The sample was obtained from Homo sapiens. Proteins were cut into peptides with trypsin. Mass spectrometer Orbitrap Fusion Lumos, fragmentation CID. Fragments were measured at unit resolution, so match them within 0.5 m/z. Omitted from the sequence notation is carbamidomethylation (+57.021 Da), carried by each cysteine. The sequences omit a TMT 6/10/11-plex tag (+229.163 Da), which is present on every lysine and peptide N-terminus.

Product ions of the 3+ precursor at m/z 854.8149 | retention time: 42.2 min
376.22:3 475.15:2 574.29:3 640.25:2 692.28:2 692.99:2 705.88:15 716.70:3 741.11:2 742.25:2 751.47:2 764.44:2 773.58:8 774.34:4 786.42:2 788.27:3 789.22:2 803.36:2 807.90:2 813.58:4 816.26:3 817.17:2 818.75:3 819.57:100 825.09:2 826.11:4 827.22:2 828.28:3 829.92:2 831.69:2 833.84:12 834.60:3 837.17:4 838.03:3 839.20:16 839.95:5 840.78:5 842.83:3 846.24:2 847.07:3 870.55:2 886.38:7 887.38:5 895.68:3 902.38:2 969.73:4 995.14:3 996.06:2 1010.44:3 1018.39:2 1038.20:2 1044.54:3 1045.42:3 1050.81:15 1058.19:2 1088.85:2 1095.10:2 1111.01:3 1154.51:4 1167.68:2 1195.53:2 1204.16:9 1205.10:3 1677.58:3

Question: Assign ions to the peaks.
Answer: 839.20 (b12 2+), 773.58 (b11 2+), 886.38 (y6), 376.22 (y1), 1044.54 (b16 2+), 574.29 (y3), 995.14 (b15 2+), 475.15 (y2)

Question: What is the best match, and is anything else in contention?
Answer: LMVMVRQEESLMPSQVVK (99%)

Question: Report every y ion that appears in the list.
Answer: y1, y2, y3 and y6.

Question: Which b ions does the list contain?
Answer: b11, b12, b15 and b16.

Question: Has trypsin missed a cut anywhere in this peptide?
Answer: Missed sites: 1, after R6.